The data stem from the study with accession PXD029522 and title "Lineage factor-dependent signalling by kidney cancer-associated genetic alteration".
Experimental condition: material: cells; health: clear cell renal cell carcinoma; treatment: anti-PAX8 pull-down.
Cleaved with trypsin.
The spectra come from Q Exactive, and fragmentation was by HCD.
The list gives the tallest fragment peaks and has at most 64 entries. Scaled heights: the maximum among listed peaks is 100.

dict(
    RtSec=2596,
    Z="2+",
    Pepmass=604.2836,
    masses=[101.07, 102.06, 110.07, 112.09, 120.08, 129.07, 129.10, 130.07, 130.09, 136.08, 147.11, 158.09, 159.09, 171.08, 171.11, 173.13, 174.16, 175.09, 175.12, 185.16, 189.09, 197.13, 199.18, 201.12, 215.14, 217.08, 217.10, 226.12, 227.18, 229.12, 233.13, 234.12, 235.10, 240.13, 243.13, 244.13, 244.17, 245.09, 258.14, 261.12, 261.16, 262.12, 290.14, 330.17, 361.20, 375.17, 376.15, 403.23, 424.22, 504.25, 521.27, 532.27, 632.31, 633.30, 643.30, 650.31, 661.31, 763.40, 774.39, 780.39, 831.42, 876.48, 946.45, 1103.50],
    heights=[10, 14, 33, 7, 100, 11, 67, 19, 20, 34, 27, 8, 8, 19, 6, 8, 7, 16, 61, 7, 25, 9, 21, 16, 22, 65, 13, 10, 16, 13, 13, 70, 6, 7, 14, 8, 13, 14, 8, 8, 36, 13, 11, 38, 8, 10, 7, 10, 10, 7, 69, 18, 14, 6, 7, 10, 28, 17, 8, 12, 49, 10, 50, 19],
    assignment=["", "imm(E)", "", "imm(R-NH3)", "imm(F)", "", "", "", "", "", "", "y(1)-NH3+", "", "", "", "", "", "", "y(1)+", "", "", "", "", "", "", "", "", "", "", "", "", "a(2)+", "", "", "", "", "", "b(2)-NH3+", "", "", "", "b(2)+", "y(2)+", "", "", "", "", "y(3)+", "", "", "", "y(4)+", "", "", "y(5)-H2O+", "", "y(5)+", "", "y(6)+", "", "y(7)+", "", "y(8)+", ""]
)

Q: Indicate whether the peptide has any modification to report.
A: None to report.

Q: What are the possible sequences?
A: NFDGLEEIDR - 99%
Looks chimeric with: TDLLLEPYNK, 2+, precursor 603.33. Ions: y(1)+ 147.11, b(2)+ 217.08, y(2)+ 261.16, b(3)+ 330.17, y(3)+ 424.22, y(4)+ 521.27, y(5)+ 650.31, y(6)+ 763.40, y(7)+ 876.48